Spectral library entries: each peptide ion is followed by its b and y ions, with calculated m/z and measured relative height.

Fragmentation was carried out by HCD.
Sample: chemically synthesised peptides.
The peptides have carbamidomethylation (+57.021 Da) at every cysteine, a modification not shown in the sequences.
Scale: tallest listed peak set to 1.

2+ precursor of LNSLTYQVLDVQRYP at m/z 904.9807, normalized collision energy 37
116.071, 0.11 <y1>
228.134, 0.75 <b2>
279.134, 0.13 <y2>
315.166, 0.66 <b3>
435.235, 0.22 <y3>
529.298, 0.04 <b5>
563.294, 0.21 <y4>
662.362, 1.00 <y5>
777.389, 0.46 <y6>
890.473, 0.67 <y7>
989.541, 0.52 <y8>
1117.600, 0.39 <y9>
1280.663, 0.55 <y10>
1381.711, 0.55 <y11>
1581.827, 0.08 <y13>

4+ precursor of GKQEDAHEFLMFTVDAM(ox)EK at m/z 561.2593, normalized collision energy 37
147.113, 0.23 <y1>
186.124, 0.25 <b2>
276.155, 0.14 <y2>
383.678, 0.11 <b7^2+>
423.191, 0.20 <y3>
448.199, 0.54 <b8^2+>
494.228, 0.40 <y4>
521.733, 0.70 <b9^2+>
545.261, 0.68 <b14^3+>
578.275, 0.70 <b10^2+>
609.255, 1.00 <y5>
643.795, 0.29 <b11^2+>
708.323, 0.30 <y6>
766.348, 0.13 <b7>
809.371, 0.16 <y7>
895.390, 0.07 <b8>
956.439, 0.06 <y8>
1042.459, 0.11 <b9>
1155.543, 0.26 <b10>
1286.583, 0.11 <b11>

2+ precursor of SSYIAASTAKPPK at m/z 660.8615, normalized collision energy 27
147.113, 0.02 <y1>
175.071, 0.03 <b2>
244.166, 0.10 <y2>
338.135, 0.60 <b3>
341.218, 1.00 <y3>
364.719, 0.01 <y7^2+>
400.237, 0.01 <y8^2+>
435.756, 0.07 <y9^2+>
451.219, 0.26 <b4>
469.313, 0.10 <y4>
492.298, 0.20 <y10^2+>
522.256, 0.17 <b5>
539.282, 0.01 <b11^2+>
540.350, 0.09 <y5>
573.830, 0.29 <y11^2+>
587.809, 0.01 <b12^2+>
593.293, 0.12 <b6>
617.346, 0.06 <y12^2+>
641.398, 0.16 <y6>
680.325, 0.04 <b7>
728.430, 0.42 <y7>
781.373, 0.02 <b8>
799.467, 0.53 <y8>
852.410, 0.04 <b9>
870.504, 0.81 <y9>
980.505, 0.03 <b10>
983.588, 0.17 <y10>
1077.557, 0.02 <b11>
1146.652, 0.03 <y11>
1174.610, 0.01 <b12>